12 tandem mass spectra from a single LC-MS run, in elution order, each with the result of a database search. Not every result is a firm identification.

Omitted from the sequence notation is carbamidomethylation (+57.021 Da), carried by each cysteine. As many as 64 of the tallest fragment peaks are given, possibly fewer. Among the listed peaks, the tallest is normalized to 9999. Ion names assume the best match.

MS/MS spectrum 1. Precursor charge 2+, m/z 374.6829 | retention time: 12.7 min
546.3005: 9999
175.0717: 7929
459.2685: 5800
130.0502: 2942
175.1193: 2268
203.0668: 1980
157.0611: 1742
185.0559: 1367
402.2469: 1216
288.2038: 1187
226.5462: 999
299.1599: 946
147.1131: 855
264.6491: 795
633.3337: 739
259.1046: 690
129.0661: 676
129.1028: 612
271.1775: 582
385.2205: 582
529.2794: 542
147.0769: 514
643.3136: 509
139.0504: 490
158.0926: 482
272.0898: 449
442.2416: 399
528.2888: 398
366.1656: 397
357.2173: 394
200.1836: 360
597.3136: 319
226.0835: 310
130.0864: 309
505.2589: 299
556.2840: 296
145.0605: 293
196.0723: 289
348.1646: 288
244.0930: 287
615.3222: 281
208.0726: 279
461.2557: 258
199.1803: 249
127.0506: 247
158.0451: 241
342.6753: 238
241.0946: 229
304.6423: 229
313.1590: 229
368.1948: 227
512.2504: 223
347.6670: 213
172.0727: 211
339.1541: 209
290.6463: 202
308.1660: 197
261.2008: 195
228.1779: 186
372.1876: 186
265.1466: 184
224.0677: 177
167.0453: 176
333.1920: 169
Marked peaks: 175.1193 y1 | 288.2038 y2 | 402.2469 y3 | 459.2685 y4 | 546.3005 y5 | 633.3337 y6 | 203.0668 b2 | 158.0926 y1-NH3 | 271.1775 y2-NH3 | 385.2205 y3-NH3 | 442.2416 y4-NH3 | 528.2888 y5-H2O | 529.2794 y5-NH3 | 264.6491 y5-H2O++ | 615.3222 y6-H2O | 308.1660 y6-H2O++ | 185.0559 b2-H2O | 272.0898 b3-H2O | 175.0717 a2 | 127.0506 internal SG-H2O | 145.0605 internal SG | 172.0727 internal GN | 241.0946 internal SGN-H2O | 259.1046 internal SGN | 372.1876 internal SGNL
Top candidate: DSSGNLR
Match probability: 0.99
Next best: none close
Modifications: none
Formula: C28H49N11O13
Calculated mass: 747.3511 Da
Share of listed intensity explained: 69%
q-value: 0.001
Protein match: Ig-like domain (Group 3) (CBS1_04245, A0ABX5QRR5)

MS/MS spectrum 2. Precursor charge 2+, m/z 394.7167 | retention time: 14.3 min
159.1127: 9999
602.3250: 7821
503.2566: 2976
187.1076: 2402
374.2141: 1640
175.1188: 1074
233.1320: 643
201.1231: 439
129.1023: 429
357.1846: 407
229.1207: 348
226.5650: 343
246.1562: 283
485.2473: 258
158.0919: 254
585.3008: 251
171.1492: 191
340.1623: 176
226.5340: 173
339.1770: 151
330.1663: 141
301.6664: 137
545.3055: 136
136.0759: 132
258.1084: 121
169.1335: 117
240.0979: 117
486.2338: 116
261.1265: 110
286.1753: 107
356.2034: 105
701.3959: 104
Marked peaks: 175.1188 y1 | 246.1562 y2 | 374.2141 y3 | 503.2566 y4 | 602.3250 y5 | 301.6664 y5++ | 701.3959 y6 | 187.1076 b2 | 286.1753 b3 | 158.0919 y1-NH3 | 356.2034 y3-H2O | 357.1846 y3-NH3 | 485.2473 y4-H2O | 486.2338 y4-NH3 | 585.3008 y5-NH3 | 159.1127 a2 | 240.0979 internal EQ-H2O | 258.1084 internal EQ
Top candidate: SVVEQAR
Match probability: 0.99
Next best: none close
Modifications: none
Formula: C32H57N11O12
Calculated mass: 787.4188 Da
Share of listed intensity explained: 89%
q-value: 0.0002
Protein match: 3-methyl-2-oxobutanoate dehydrogenase subunit VorB (CBS1_01015, A0ABX5QPV0)

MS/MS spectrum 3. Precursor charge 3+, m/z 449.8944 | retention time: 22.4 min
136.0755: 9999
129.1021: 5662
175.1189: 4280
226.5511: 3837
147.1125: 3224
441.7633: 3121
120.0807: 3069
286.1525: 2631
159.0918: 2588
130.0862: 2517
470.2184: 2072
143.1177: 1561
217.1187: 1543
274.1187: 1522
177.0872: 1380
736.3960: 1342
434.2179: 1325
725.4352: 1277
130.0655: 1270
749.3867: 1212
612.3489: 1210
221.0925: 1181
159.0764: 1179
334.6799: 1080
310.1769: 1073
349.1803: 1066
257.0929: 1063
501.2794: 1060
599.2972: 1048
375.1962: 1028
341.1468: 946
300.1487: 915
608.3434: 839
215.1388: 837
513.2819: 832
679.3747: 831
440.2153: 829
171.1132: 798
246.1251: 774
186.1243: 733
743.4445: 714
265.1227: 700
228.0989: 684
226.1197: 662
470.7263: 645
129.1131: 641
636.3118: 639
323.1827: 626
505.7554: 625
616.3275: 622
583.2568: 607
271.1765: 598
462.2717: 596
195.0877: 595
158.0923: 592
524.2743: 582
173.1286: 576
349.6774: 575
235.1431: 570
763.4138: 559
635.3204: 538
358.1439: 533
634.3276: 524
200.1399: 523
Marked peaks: 147.1125 y1 | 310.1769 y2 | 524.2743 y4 | 749.3867 y6 | 375.1962 y6++ | 195.0877 b2 | 323.1827 b3 | 599.2972 b5 | 300.1487 b5++ | 470.2184 b8++ | 129.1021 y1-H2O | 130.0862 y1-NH3 | 634.3276 y5-H2O | 440.2153 y7-NH3++ | 434.2179 b4-H2O | 341.1468 internal PQD | 120.0807 imm. F | 136.0755 imm. Y
Top candidate: HGKEFPQDVYK
Match probability: 0.99
Next best: none close
Modifications: none
Formula: C62H90N16O18
Calculated mass: 1346.6619 Da
Share of listed intensity explained: 42%
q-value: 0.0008
Protein match: Pyruvate, phosphate dikinase (CBS1_01605, A0ABX5QQD2)

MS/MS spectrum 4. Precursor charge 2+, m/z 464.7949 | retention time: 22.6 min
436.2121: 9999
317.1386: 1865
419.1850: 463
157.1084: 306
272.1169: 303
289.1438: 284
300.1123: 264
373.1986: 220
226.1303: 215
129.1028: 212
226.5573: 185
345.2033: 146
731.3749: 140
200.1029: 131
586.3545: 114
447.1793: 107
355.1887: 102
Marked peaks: 586.3545 y5 | 129.1028 y1-H2O
Top candidate: TKLPTIQK
Match probability: 0.60
Next best: none close

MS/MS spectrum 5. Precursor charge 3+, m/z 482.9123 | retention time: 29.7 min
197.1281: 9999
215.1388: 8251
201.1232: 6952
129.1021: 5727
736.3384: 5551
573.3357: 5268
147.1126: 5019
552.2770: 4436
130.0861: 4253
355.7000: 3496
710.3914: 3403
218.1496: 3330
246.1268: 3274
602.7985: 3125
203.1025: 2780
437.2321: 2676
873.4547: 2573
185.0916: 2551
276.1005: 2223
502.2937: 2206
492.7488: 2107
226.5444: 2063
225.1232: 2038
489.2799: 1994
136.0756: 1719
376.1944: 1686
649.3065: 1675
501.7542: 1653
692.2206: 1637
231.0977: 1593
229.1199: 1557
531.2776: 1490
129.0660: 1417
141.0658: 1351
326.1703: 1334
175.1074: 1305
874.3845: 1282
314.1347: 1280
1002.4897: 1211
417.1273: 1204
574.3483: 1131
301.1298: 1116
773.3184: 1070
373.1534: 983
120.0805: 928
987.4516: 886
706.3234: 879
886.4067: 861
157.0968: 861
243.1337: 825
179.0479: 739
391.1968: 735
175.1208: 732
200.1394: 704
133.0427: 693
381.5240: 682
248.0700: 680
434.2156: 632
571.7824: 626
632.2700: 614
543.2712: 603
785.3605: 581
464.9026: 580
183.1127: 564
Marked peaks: 147.1126 y1 | 218.1496 y2 | 502.2937 y5 | 573.3357 y6 | 710.3914 y7 | 355.7000 y7++ | 873.4547 y8 | 437.2321 y8++ | 1002.4897 y9 | 501.7542 y9++ | 552.2770 y10++ | 602.7985 y11++ | 243.1337 b2 | 874.3845 b7 | 129.1021 y1-H2O | 130.0861 y1-NH3 | 200.1394 y2-H2O | 201.1232 y2-NH3 | 492.7488 y9-H2O++ | 543.2712 y10-H2O++ | 225.1232 b2-H2O | 326.1703 b3-H2O | 215.1388 a2 | 129.0660 internal AG | 175.1074 internal TT-CO | 185.0916 internal TT-H2O | 203.1025 internal TT | 231.0977 internal TE | 301.1298 internal YH | 136.0756 imm. Y
Top candidate: ELTTEYHAGNIAK
Match probability: 0.99
Next best: none close
Modifications: none
Formula: C63H99N17O22
Calculated mass: 1445.7151 Da
Share of listed intensity explained: 62%
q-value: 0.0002
Protein match: Alanine--tRNA ligase (alaS, A0AAE5XBR6)

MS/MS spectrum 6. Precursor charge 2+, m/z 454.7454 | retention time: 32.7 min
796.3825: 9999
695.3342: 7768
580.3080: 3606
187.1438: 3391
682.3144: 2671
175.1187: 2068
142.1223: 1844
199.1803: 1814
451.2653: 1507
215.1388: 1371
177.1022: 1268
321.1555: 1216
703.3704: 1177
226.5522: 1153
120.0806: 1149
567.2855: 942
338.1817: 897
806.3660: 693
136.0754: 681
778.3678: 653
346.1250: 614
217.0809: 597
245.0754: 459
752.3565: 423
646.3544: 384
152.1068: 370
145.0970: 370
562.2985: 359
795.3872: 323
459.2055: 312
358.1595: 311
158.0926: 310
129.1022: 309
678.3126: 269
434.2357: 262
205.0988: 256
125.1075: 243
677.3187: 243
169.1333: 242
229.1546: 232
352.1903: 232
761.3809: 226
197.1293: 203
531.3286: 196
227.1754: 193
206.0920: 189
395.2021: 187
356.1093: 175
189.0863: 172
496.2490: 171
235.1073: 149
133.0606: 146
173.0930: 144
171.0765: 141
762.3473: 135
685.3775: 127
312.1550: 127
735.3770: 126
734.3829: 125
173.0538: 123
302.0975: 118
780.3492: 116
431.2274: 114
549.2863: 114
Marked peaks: 175.1187 y1 | 395.2021 y3 | 496.2490 y4 | 567.2855 y5 | 682.3144 y6 | 795.3872 y7 | 227.1754 b2 | 158.0926 y1-NH3 | 778.3678 y7-NH3 | 199.1803 a2 | 136.0754 imm. Y
Top candidate: LIDATYGR
Match probability: 0.98
Next best: none close
Modifications: none
Formula: C40H65N11O13
Calculated mass: 907.4763 Da
Share of listed intensity explained: 18%
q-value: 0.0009
Protein match: Putative regulatory protein CBS1_07360 (CBS1_07360, A0ABX5QTU3)
Probable co-eluting peptide: ITDEIYR (2+, m/z 455.24): 215.1388 b2 | 338.1817 y2 | 451.2653 y3 | 459.2055 b4 | 580.3080 y4 | 695.3342 y5 | 796.3825 y6

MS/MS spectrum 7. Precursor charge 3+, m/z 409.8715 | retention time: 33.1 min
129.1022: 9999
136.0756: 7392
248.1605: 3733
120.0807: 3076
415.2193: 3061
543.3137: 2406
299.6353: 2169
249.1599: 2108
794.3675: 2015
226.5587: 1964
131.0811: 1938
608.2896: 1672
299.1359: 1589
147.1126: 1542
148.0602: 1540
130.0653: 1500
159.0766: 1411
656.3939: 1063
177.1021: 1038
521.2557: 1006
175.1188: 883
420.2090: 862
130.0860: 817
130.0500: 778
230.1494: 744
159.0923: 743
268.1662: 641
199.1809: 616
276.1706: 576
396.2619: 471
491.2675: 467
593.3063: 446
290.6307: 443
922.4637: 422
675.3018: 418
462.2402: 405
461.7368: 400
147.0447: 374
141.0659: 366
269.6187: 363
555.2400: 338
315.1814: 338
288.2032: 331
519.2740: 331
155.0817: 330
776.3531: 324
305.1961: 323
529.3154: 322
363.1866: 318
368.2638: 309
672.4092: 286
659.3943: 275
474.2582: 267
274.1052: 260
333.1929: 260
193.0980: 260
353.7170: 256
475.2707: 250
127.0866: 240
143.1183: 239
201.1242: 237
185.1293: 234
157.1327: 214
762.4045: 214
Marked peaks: 147.1126 y1 | 248.1605 y2 | 363.1866 y3 | 420.2090 y4 | 521.2557 y5 | 608.2896 y6 | 794.3675 y7 | 922.4637 y8 | 461.7368 y8++ | 159.0766 b2 | 129.1022 y1-H2O | 130.0860 y1-NH3 | 230.1494 y2-H2O | 776.3531 y7-H2O | 141.0659 b2-H2O | 131.0811 a2 | 274.1052 internal TGD | 333.1929 internal GFK | 519.2740 internal GFKW | 120.0807 imm. F | 159.0923 imm. W | 462.2402 y8++ iso1
Top candidate: TGFKWSTGDTK
Match probability: 0.99
Next best: none close
Modifications: none
Formula: C55H82N14O18
Calculated mass: 1226.5932 Da
Share of listed intensity explained: 46%
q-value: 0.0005
Protein match: ABC transporter substrate-binding protein (CBS1_04840, A0ABX5QRL8)

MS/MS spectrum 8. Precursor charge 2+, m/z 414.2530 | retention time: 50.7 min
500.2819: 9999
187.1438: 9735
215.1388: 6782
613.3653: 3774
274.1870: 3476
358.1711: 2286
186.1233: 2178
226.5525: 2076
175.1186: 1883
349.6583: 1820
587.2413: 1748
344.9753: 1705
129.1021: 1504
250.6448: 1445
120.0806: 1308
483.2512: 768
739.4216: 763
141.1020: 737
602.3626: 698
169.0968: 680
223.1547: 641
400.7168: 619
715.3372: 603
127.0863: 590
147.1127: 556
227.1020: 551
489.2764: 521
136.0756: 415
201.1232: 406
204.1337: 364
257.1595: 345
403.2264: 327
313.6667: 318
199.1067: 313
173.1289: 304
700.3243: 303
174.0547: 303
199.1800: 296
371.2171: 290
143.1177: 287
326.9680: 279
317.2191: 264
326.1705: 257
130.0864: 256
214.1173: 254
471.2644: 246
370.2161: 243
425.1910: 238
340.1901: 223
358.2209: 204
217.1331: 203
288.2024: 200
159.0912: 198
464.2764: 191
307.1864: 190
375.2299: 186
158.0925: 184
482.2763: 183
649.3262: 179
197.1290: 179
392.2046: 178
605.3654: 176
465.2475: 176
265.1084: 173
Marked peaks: 175.1186 y1 | 274.1870 y2 | 403.2264 y3 | 500.2819 y4 | 250.6448 y4++ | 613.3653 y5 | 307.1864 y5++ | 215.1388 b2 | 158.0925 y1-NH3 | 257.1595 y2-NH3 | 482.2763 y4-H2O | 483.2512 y4-NH3 | 197.1290 b2-H2O | 187.1438 a2 | 199.1067 internal PE-CO | 227.1020 internal PE | 326.1705 internal PEV
Top candidate: TLIPEVR
Match probability: 0.98
Next best: none close
Modifications: none
Formula: C37H66N10O11
Calculated mass: 826.4913 Da
Share of listed intensity explained: 59%
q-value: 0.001
Protein match: Bifunctional UDP-sugar hydrolase/5'-nucleotidase (CBS1_01430, A0ABX5QQ00)

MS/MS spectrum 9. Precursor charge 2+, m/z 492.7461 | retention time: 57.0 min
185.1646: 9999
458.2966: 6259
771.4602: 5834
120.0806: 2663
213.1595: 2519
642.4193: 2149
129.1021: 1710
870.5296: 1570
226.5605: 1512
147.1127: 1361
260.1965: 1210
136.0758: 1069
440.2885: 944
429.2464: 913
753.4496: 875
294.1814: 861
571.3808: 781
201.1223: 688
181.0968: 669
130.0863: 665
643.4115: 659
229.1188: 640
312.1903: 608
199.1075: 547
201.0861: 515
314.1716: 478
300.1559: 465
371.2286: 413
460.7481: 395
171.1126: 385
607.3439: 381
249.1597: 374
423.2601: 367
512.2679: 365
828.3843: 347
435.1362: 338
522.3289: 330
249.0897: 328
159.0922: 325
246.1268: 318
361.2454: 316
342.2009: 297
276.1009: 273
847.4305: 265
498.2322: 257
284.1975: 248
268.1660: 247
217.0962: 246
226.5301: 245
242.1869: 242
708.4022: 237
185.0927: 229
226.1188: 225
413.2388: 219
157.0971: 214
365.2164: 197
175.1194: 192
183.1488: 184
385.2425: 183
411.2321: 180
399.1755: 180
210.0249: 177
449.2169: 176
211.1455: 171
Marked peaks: 147.1127 y1 | 260.1965 y2 | 423.2601 y3 | 522.3289 y4 | 708.4022 y5 | 129.1021 y1-H2O | 130.0863 y1-NH3 | 242.1869 y2-H2O | 498.2322 b4-CH4SO | 249.0897 a2 | 460.7481 precursor-CH4SO++ | 136.0758 imm. Y | 159.0922 imm. W
Top candidate: M(ox)EWVYIK
Match probability: 0.90
Next best: none close
Modifications: oxidation on M1
Formula: C47H69N9O12S
Calculated mass: 983.4786 Da
Share of listed intensity explained: 15%
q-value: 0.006
Protein match: Asparagine--tRNA ligase (asnS, A0ABX5QS12)

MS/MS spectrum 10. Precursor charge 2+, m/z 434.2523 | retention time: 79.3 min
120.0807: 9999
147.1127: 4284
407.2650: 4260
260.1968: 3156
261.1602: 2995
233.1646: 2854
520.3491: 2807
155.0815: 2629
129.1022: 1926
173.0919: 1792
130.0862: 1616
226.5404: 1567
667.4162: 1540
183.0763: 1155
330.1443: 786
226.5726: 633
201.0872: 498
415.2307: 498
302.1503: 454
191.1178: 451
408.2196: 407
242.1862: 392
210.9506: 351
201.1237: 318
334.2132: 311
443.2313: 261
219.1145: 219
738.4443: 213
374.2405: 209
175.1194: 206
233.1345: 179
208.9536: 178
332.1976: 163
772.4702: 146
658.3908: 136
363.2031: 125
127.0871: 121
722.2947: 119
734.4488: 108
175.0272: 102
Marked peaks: 147.1127 y1 | 260.1968 y2 | 407.2650 y3 | 520.3491 y4 | 667.4162 y5 | 334.2132 y5++ | 201.0872 b2 | 129.1022 y1-H2O | 130.0862 y1-NH3 | 242.1862 y2-H2O | 183.0763 b2-H2O | 330.1443 b3-H2O | 443.2313 b4-H2O | 173.0919 a2 | 191.1178 internal AF-CO | 219.1145 internal AF | 233.1646 internal FL-CO | 261.1602 internal FL | 332.1976 internal AFL | 374.2405 internal LFL | 120.0807 imm. F
Top candidate: EAFLFLK
Match probability: 0.99
Next best: none close
Modifications: none
Formula: C44H66N8O10
Calculated mass: 866.4902 Da
Share of listed intensity explained: 83%
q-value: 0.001
Protein match: ABC transporter substrate-binding protein (CBS1_00510, A0ABX5QPI8)

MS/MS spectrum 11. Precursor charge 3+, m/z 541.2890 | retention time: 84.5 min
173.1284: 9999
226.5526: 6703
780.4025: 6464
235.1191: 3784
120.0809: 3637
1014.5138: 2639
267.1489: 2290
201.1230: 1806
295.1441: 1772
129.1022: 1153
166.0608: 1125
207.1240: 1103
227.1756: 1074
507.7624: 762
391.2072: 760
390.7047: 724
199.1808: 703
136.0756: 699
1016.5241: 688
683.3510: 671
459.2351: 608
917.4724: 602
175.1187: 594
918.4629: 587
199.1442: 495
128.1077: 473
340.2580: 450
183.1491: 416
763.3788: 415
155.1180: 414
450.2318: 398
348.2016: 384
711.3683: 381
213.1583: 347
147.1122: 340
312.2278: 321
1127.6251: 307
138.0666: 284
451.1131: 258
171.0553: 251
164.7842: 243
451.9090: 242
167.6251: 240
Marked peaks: 175.1187 y1 | 683.3510 y5 | 780.4025 y6 | 390.7047 y6++ | 459.2351 y7++ | 1014.5138 y8 | 507.7624 y8++ | 711.3683 y11++ | 201.1230 b2 | 763.3788 y6-NH3 | 450.2318 y7-H2O++ | 173.1284 a2 | 207.1240 internal PH-CO | 235.1191 internal PH | 267.1489 internal FF-CO | 295.1441 internal FF | 348.2016 internal LPH | 120.0809 imm. F | 136.0756 imm. Y
Top candidate: TVFFLPHPPFTYR
Match probability: 0.99
Next best: none close
Modifications: none
Formula: C82H112N18O17
Calculated mass: 1620.8453 Da
Share of listed intensity explained: 68%
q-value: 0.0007
Protein match: Glycosyl transferase family 1 domain-containing protein (CBS1_08505, A0ABX5QTI8)

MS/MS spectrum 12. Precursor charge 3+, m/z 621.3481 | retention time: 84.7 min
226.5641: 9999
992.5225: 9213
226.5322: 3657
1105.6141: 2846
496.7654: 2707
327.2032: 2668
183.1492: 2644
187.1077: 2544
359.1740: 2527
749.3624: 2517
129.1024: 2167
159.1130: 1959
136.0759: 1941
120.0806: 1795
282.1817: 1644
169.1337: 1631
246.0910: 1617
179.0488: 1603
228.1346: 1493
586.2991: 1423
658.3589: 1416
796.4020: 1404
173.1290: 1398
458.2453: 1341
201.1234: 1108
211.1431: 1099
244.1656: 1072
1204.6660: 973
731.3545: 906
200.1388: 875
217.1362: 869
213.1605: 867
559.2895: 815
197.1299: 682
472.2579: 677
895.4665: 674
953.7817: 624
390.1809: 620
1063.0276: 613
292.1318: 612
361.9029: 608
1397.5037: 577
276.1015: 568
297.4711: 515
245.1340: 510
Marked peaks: 244.1656 y2 | 796.4020 y6 | 895.4665 y7 | 992.5225 y8 | 496.7654 y8++ | 1105.6141 y9 | 1204.6660 y10 | 187.1077 b2 | 658.3589 b6 | 129.1024 y1-H2O | 282.1817 b3-H2O | 159.1130 a2 | 327.2032 internal NLV | 359.1740 internal LMN | 390.1809 internal TCK | 458.2453 internal MNLV | 472.2579 internal LMNL | 586.2991 internal PVTCK | 749.3624 internal PVTCKY | 136.0759 imm. Y
Top candidate: VSLMNLVIPVTCKYPK
Match probability: 0.90
Next best: none close
Modifications: only the fixed ones
Formula: C85H144N20O22S2
Calculated mass: 1861.0205 Da
Share of listed intensity explained: 53%
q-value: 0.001
Protein match: Sugar ABC transporter substrate-binding protein (CBS1_02555, A0ABX5QQX7)

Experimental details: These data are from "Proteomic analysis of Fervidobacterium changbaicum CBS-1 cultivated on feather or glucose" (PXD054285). Organism: Fervidobacterium changbaicum. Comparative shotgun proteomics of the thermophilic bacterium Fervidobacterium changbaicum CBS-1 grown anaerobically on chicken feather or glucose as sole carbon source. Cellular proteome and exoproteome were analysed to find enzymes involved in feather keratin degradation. Sample details: strain: CBS-1; genome: CP026721. The peptides come from proteins digested with trypsin. The experiment used Orbitrap Exploris 480 as its mass spectrometer.